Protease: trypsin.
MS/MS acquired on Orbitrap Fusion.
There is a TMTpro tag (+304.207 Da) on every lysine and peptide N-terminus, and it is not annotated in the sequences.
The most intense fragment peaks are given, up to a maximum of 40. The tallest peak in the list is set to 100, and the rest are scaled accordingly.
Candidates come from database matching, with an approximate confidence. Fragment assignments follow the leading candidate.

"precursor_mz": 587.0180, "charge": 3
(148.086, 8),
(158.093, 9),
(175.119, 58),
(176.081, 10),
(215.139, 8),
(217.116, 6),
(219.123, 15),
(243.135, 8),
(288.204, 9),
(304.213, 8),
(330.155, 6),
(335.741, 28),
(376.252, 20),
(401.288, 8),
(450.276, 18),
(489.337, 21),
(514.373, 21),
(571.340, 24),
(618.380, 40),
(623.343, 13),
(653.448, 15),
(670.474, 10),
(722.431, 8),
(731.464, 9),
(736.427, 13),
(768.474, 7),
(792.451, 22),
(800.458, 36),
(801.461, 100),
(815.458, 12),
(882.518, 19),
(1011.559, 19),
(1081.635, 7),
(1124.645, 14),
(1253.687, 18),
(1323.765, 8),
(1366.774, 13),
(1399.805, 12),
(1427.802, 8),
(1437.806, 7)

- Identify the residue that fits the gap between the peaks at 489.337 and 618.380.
  Taking the difference yields 129.043, in agreement with glutamate (E), residue mass 129.043.

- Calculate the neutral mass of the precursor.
  It comes to 1758.032 Da, via (m/z − 1.00728) × 3.

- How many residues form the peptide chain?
  Peptide length = 12 residues.

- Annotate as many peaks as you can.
  175.119 y1
288.204 y2
401.288 y3
514.373 y4
670.474 y5
335.741 y5++
450.276 y7++
571.340 y9++
376.252 b1
489.337 b2
618.380 b3
731.464 b4
623.343 b8++
736.427 b10++
158.093 y1-NH3
653.448 y5-NH3
768.474 y6-NH3
882.518 y7-NH3
1011.559 y8-NH3
1124.645 y9-NH3
1253.687 y10-NH3
1366.774 y11-NH3
215.139 LE-CO internal
243.135 LE internal

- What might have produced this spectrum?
  ALELENDRLLLR
Estimated confidence: secure, 99%